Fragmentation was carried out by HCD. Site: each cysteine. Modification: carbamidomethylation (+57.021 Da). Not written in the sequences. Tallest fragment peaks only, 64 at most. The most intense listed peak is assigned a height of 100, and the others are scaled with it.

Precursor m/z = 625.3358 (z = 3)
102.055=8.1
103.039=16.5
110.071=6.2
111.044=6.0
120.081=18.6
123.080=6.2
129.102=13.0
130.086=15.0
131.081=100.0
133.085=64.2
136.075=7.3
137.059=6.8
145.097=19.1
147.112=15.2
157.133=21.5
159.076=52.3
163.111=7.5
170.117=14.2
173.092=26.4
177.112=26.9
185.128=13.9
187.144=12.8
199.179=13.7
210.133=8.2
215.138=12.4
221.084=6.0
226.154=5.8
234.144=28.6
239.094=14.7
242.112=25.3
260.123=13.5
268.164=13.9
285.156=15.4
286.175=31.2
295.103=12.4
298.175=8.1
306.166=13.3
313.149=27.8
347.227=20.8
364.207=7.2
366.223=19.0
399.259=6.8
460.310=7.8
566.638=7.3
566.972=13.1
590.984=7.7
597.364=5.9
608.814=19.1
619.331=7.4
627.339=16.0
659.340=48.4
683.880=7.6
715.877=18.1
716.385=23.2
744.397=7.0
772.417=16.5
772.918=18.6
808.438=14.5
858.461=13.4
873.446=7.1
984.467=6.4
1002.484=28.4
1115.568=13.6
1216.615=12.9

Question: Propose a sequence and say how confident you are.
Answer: SATALLTTIEEM[+15.9949]HLLSK - near certain

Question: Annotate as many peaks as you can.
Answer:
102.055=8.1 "immonium E"
103.039=16.5 "?"
110.071=6.2 "immonium H"
111.044=6.0 "?"
120.081=18.6 "?"
123.080=6.2 "?"
129.102=13.0 "y1-H2O"
130.086=15.0 "y1-NH3"
131.081=100.0 "a2"
133.085=64.2 "?"
136.075=7.3 "?"
137.059=6.8 "?"
145.097=19.1 "AT-CO internal"
147.112=15.2 "y1"
157.133=21.5 "AL-CO internal"
159.076=52.3 "b2"
163.111=7.5 "?"
170.117=14.2 "?"
173.092=26.4 "AT internal"
177.112=26.9 "?"
185.128=13.9 "AL internal"
187.144=12.8 "LT-CO internal"
199.179=13.7 "?"
210.133=8.2 "?"
215.138=12.4 "LT internal"
221.084=6.0 "?"
226.154=5.8 "?"
234.144=28.6 "y2"
239.094=14.7 "?"
242.112=25.3 "b3-H2O"
260.123=13.5 "b3"
268.164=13.9 "TAL-H2O internal"
285.156=15.4 "?"
286.175=31.2 "TAL internal"
295.103=12.4 "?"
298.175=8.1 "?"
306.166=13.3 "?"
313.149=27.8 "b4-H2O"
347.227=20.8 "y3"
364.207=7.2 "?"
366.223=19.0 "?"
399.259=6.8 "TALL internal"
460.310=7.8 "y4"
566.638=7.3 "?"
566.972=13.1 "?"
590.984=7.7 "?"
597.364=5.9 "y5"
608.814=19.1 "y10^2+"
619.331=7.4 "p-H2O^3+"
627.339=16.0 "y11-CH4SO^2+"
659.340=48.4 "y11^2+"
683.880=7.6 "y12-CH4SO^2+"
715.877=18.1 "y12^2+"
716.385=23.2 "?"
744.397=7.0 "y6"
772.417=16.5 "y13^2+"
772.918=18.6 "y13^2+ iso1"
808.438=14.5 "?"
858.461=13.4 "y15^2+"
873.446=7.1 "y7"
984.467=6.4 "y8-H2O"
1002.484=28.4 "y8"
1115.568=13.6 "y9"
1216.615=12.9 "y10"

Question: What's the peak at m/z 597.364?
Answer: m/z 597.364 is due to y5, that is, the last 5 residues (HLLSK), charge 1+.